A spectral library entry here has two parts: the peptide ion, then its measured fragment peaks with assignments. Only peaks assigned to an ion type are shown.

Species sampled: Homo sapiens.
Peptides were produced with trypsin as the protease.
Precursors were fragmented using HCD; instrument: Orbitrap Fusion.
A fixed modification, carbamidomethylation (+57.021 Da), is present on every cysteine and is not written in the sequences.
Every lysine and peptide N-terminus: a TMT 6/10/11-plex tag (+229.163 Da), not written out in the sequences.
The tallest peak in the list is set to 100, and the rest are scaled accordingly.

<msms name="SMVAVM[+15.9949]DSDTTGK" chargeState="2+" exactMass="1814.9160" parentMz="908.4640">
<m_z>230.170 289.208 317.202 376.276 420.249 433.297 448.243 519.316 534.345 547.311 618.348 635.392 689.423 717.417 750.418 800.454 837.452 876.466 899.463 915.481 952.477 979.475 1035.516 1099.510 1117.539 1134.583 1181.538 1198.578 1205.620 1269.620 1304.687</m_z>
<y>9 2 4 3 1 5 5 3 4 7 7 9 4 6 2 1 9 100 2 5 5 3 7 2 4 3 3 1 5 2 2</y>
<ann>"intact tag" "a1" "b1" "y1" "a2" "y2" "b2" "a3" "y3" "b3" "b4" "y4" "a5" "b5" "y5" "b6-CH4SO" "y6" "prec-CH4SO++" "prec-H2O++" "b7-CH4SO" "y7" "b7" "y8-CH4SO" "y8" "b9-CH4SO" "y9-CH4SO" "b9" "y9" "y10-CH4SO" "y10" "y11-CH4SO"</ann>
</msms>
Match confidence: near certain

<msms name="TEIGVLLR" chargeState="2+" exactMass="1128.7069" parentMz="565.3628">
<m_z>112.087 158.092 175.119 199.181 227.175 230.170 271.176 288.203 303.223 331.218 384.261 432.266 460.260 545.352 556.356 557.379 573.345 630.366 670.461 701.442 729.436 799.506 814.521 842.519 955.603</m_z>
<y>4 10 97 5 4 55 25 4 5 11 12 7 32 5 26 16 14 45 29 16 100 22 5 92 29</y>
<ann>"Imm-R-NH3" "y1-NH3" "y1" "int LL-CO" "int LL" "intact tag" "y2-NH3" "y2" "a1" "b1" "y3-NH3" "a2" "b2" "a3" "prec-H2O++" "y5" "b3" "b4" "y6" "a5" "b5" "y7" "a6" "b6" "b7"</ann>
</msms>
Match confidence: near certain

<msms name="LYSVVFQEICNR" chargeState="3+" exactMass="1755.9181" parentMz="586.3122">
<m_z>101.071 120.081 133.043 175.119 219.149 230.170 247.144 258.108 272.135 275.081 276.134 289.162 315.259 343.254 401.187 405.177 432.166 449.192 475.213 506.318 545.250 562.277 565.355 575.339 593.350 664.424 673.308 674.408 691.320 692.419 763.494 791.487 801.369 802.352 819.379 910.561 938.555 949.422 966.447 1065.515 1195.659</m_z>
<y>4 67 3 7 4 5 2 3 4 2 13 6 2 7 9 5 7 26 2 11 2 36 4 15 54 17 4 17 58 100 5 80 4 24 41 2 12 5 41 4 2</y>
<ann>"Imm-Q" "Imm-F" "Imm-C(cam)" "y1" "int VF-CO" "intact tag" "int VF" "int QE" "y2-NH3" "int CN" "int FQ" "y2" "a1" "b1" "y6-H2O++" "int FQE" "y3-NH3" "y3" "y7-NH3++" "b2" "y4-NH3" "y4" "a3" "b3-H2O" "b3" "a4" "y5-H2O" "b4-H2O" "y5" "b4" "a5" "b5" "y6-H2O" "y6-NH3" "y6" "a6" "b6" "y7-NH3" "y7" "y8" "b8"</ann>
</msms>
Match confidence: near certain

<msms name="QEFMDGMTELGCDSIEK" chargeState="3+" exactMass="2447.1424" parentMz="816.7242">
<m_z>102.055 104.053 133.043 218.059 230.170 231.098 276.065 345.086 358.228 363.097 376.275 487.271 505.318 618.402 634.340 705.435 765.381 820.461 880.409 937.429 980.493 1019.506 1037.514 1068.467 1150.601 1169.519 1270.559 1298.558 1411.640 1468.660</m_z>
<y>7 15 8 9 23 11 6 6 6 6 50 14 100 28 25 45 24 34 43 71 23 7 69 43 15 21 6 47 14 8</y>
<ann>"Imm-E" "Imm-M" "Imm-C(cam)" "int GC" "intact tag" "int TE" "int CD" "int CDS-H2O" "b1" "int CDS" "y1" "b2" "y2" "y3" "b3" "y4" "b4" "y5" "b5" "b6" "y6" "y7-H2O" "y7" "b7" "y8" "b8" "a9" "b9" "b10" "b11"</ann>
</msms>
Match confidence: near certain